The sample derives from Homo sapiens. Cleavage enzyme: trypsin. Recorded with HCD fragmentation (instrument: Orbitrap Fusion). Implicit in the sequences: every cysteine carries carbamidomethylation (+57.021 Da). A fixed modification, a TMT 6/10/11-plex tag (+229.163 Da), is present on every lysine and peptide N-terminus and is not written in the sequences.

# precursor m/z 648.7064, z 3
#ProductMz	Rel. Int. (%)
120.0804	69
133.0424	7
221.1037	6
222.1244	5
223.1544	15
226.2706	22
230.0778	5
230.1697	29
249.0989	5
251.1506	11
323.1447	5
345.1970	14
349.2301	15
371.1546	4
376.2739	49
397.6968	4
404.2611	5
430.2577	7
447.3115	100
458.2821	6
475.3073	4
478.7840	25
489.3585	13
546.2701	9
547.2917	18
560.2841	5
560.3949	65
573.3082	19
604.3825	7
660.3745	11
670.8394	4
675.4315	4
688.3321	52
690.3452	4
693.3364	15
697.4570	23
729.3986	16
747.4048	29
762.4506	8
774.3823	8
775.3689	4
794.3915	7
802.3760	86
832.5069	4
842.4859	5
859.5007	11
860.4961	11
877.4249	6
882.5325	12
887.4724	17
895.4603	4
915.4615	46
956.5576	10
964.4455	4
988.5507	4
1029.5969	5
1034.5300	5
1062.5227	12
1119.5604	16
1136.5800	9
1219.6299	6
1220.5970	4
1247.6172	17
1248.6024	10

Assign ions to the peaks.
376.2739 y1
489.3585 y2
604.3825 y3
675.4315 y4
762.4506 y5
859.5007 y6
430.2577 y6(2+)
956.5576 y7
478.7840 y7(2+)
547.2917 b3
660.3745 b4
747.4048 b5
860.4961 b6
988.5507 b7
729.3986 b5-H2O
842.4859 b6-H2O
371.1546 PSAD internal
230.1697 intact tag

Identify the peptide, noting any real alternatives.
TTDLSIQPPSADLK
Confidence: 99%

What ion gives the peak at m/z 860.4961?
m/z: 860.4961 | Ion: b6 | Description: the first 6 residues (TTDLSI), charge 1+

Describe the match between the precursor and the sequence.
The computed m/z is 648.7066; the error is therefore -0.4 ppm.

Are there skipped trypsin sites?
No missed sites.